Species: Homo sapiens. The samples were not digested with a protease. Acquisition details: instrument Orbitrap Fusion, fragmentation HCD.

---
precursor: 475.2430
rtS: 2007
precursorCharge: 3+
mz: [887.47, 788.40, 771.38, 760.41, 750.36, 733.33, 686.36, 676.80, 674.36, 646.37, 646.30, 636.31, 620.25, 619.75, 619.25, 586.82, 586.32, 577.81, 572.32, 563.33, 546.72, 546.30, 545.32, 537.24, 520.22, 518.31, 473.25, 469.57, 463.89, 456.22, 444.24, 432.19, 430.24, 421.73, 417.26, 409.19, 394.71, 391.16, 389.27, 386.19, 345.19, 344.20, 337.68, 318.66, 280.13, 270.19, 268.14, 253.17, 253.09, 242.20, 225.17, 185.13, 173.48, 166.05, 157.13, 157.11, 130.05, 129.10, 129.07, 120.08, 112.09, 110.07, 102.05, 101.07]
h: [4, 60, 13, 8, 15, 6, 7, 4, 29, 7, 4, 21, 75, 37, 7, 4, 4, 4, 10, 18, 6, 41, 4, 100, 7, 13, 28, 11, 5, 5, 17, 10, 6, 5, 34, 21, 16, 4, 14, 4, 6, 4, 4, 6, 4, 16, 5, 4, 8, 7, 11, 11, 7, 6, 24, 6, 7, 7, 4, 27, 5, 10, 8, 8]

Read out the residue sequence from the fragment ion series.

The precursor at m/z 475.2430 with charge 3+ has a neutral mass of 1422.707 Da.

Reading the y ions from the C-terminus, with water plus a proton (19.018) as the start:
y1 166.05: +147.03 = M(+15.99)
y2 253.09: +87.04 = S
y3 409.19: +156.10 = R
y4 537.24: +128.05 = Q
y5 636.31: +99.07 = V
y6 750.36: +114.05 = N
Taking the last y ion from MH+ leaves 673.35 = a gap (residues unknown)

The b ladder begins at 1.007 (a proton) and is read from the N-terminus:
b2 270.19: +269.18 = a gap, perhaps L/I + R
b3 417.26: +147.07 = F
b4 546.30: +129.04 = E
b5 674.36: +128.06 = Q
b6 788.40: +114.04 = N
b7 887.47: +99.07 = V

The steps fix [269.18]FEQNVQRSM(+15.99), where a mass stands for residues that they leave open.

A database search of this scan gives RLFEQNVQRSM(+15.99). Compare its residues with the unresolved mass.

269.18 = RL (calculated 269.185)
The peptide's calculated mass is 1422.704 Da.

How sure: 99%
Explained peaks:
ion	m/z
y1	166.05
y2	253.09
y3	409.19
y4	537.24
y5	636.31
y5(2+)	318.66
y6	750.36
b2	270.19
b3	417.26
b4	546.30
b5	674.36
b5(2+)	337.68
b6	788.40
b6(2+)	394.71
b7	887.47
b7(2+)	444.24
b9(2+)	586.32
y3-CH4SO	345.19
y4-CH4SO	473.25
y4-NH3	520.22
y5-CH4SO	572.32
y6-CH4SO	686.36
y6-NH3	733.33
b2-NH3	253.17
b6-NH3	771.38
b6-NH3(2+)	386.19
b9-NH3(2+)	577.81
a2	242.20
a3	389.27
a4	518.31
a5	646.37
a6	760.41
p-NH3(3+)	469.57
immonium Q	101.07
immonium E	102.05
immonium R-NH3	112.09
immonium F	120.08
b9(2+) isotope	586.82